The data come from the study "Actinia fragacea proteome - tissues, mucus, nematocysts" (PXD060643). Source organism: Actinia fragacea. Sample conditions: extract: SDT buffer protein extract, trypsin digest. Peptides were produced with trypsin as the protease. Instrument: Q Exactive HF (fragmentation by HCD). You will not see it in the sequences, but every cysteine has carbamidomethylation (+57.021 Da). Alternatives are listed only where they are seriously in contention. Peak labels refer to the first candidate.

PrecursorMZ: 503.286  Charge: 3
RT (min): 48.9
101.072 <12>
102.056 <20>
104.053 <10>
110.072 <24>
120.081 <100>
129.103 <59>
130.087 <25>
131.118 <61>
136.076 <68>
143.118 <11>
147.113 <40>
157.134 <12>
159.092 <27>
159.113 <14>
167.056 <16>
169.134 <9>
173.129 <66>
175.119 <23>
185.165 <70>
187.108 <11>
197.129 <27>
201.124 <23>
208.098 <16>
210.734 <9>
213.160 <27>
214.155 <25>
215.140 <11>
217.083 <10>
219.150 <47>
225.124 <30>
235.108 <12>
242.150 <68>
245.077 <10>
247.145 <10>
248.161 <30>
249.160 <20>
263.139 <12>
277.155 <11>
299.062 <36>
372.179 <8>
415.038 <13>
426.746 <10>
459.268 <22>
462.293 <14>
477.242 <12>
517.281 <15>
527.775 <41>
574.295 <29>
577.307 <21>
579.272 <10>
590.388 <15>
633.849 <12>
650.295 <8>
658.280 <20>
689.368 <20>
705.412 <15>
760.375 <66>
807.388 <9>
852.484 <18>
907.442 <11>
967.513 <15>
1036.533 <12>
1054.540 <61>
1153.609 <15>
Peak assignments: imm Q (101.072); imm F (120.081); y1-H2O (129.103); y1-NH3 (130.087); y1 (147.113); a2 (214.155); b2-NH3 (225.124); b2 (242.150); y2 (248.161); y7 2+ (426.746); y4 (462.293); y9 2+ (527.775); y10 2+ (577.307); y5 (590.388); y11 2+ (633.849); y12-NH3 2+ (689.368); y6 (705.412); y7 (852.484); y8 (967.513); y9-H2O (1036.533); y9 (1054.540); y10 (1153.609)
ID: LQIVSDFDKTLTK
Reliability: 99%
Lower-ranked matches: none
Modifications: none; Formula: C68H114N16O22; Monoisotopic mass: 1506.8294 Da; Order not fixed by the main ion series: L1-Q2, T10-L11